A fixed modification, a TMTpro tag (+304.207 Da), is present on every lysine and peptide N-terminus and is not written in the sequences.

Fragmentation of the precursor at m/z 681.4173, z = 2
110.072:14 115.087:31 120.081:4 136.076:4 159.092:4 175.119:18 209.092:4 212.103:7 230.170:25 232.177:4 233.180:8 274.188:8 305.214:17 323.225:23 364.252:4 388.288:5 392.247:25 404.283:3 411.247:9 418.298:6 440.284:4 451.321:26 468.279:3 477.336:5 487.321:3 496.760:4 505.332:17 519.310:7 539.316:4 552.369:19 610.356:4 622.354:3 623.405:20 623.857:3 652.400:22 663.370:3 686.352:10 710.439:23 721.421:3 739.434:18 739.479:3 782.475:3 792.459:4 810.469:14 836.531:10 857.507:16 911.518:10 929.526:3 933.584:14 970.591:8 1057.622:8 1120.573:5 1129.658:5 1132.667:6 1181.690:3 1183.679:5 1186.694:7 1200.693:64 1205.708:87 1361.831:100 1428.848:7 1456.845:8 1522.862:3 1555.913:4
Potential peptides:
- SLFSATK (99%)
Mods: only the fixed ones
Chemical formula: C50[13C]14H106N10[15N]4O17
Error: -0.8 ppm
Intensity explained: 44%
Backbone bonds with an ion: 6 of 6
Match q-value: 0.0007
Protein match: Trafficking protein particle complex subunit 8 (TRAPPC8, Q9Y2L5)
Protein positions: 384-390
Protein's organism: Homo sapiens
Fragment matches: 120.081 immonium F | 305.214 tag ion | 364.252 a1 | 392.247 b1 | 451.321 y1 | 477.336 a2 | 487.321 b2-H2O | 505.332 b2 | 552.369 y2 | 623.405 y3 | 652.400 b3 | 710.439 y4 | 721.421 b4-H2O | 739.434 b4 | 782.475 a5 | 792.459 b5-H2O | 810.469 b5 | 857.507 y5 | 911.518 b6 | 970.591 y6 | 1361.831 p

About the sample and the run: Source species: Homo sapiens. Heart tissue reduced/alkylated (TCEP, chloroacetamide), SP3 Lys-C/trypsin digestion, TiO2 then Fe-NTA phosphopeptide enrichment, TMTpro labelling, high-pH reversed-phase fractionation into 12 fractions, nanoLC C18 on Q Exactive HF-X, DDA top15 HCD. enzyme=trypsin. The spectra were recorded on Q Exactive HF-X. The peak lists were processed by MaxQuant, which moves fragments of known charge to their 1+ m/z.